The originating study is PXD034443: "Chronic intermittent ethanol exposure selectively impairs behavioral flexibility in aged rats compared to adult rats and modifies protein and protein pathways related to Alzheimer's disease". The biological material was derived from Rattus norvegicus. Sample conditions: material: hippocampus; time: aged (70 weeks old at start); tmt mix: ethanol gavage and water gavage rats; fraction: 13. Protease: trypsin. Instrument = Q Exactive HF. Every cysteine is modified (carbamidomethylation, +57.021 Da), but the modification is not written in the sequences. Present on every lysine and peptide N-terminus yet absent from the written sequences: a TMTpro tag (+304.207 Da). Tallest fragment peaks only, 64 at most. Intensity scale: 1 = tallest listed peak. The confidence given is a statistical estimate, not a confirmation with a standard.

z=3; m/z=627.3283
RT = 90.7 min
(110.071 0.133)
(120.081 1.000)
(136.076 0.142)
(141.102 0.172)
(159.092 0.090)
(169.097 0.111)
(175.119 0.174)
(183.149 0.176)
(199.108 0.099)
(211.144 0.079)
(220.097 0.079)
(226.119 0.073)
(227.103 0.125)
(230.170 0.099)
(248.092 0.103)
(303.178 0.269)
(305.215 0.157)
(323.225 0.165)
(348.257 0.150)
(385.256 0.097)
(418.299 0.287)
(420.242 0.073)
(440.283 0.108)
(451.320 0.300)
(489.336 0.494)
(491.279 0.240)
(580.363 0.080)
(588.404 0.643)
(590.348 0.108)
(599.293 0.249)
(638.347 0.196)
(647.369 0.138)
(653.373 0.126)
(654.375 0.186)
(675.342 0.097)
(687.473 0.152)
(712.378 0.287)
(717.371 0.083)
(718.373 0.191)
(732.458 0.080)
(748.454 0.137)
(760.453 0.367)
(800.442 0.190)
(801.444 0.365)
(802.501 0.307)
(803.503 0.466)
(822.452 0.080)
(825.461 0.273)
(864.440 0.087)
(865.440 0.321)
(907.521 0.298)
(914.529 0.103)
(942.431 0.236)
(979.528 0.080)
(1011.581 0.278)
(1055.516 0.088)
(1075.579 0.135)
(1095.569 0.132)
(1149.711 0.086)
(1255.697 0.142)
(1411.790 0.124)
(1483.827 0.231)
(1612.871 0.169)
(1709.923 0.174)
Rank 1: DAFCSGLLIYNFR
Estimated confidence: 99%
Alternative assignments: none found
Precursor error: +0.4 ppm | Explained intensity: 25% | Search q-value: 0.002 | Protein match: Ubiquitin-associated domain-containing protein 2 (Ubac2, F7FKE7) | Location: 81-93 | Precursor neutral mass: 1878.963 Da | Order not fixed by the main ion series: C4-G6, Y10-F12
Fragment assignments:
(110.071 0.133) <?>
(120.081 1.000) <F immonium>
(136.076 0.142) <Y immonium>
(141.102 0.172) <?>
(159.092 0.090) <?>
(169.097 0.111) <?>
(175.119 0.174) <y1+>
(183.149 0.176) <?>
(199.108 0.099) <?>
(211.144 0.079) <?>
(220.097 0.079) <?>
(226.119 0.073) <?>
(227.103 0.125) <?>
(230.170 0.099) <?>
(248.092 0.103) <?>
(303.178 0.269) <?>
(305.215 0.157) <cleaved tag>
(323.225 0.165) <?>
(348.257 0.150) <?>
(385.256 0.097) <?>
(418.299 0.287) <?>
(420.242 0.073) <b1+>
(440.283 0.108) <?>
(451.320 0.300) <?>
(489.336 0.494) <?>
(491.279 0.240) <b2+>
(580.363 0.080) <?>
(588.404 0.643) <?>
(590.348 0.108) <?>
(599.293 0.249) <y4+>
(638.347 0.196) <b3+>
(647.369 0.138) <?>
(653.373 0.126) <?>
(654.375 0.186) <?>
(675.342 0.097) <?>
(687.473 0.152) <?>
(712.378 0.287) <y5+>
(717.371 0.083) <?>
(718.373 0.191) <?>
(732.458 0.080) <?>
(748.454 0.137) <?>
(760.453 0.367) <?>
(800.442 0.190) <?>
(801.444 0.365) <?>
(802.501 0.307) <?>
(803.503 0.466) <?>
(822.452 0.080) <?>
(825.461 0.273) <y6+>
(864.440 0.087) <?>
(865.440 0.321) <?>
(907.521 0.298) <?>
(914.529 0.103) <?>
(942.431 0.236) <b6+>
(979.528 0.080) <?>
(1011.581 0.278) <?>
(1055.516 0.088) <b7+>
(1075.579 0.135) <?>
(1095.569 0.132) <?>
(1149.711 0.086) <?>
(1255.697 0.142) <?>
(1411.790 0.124) <?>
(1483.827 0.231) <?>
(1612.871 0.169) <?>
(1709.923 0.174) <?>
Apparently also in the isolation window: LAVVDPLFGM(+15.99)QPIR, charge 3, m/z 626.03; its peaks: 385.256 is y3+; 489.336 is b2+; 588.404 is b3+; 687.473 is b4+; 717.371 is y6+; 802.501 is b5+; 864.440 is y7+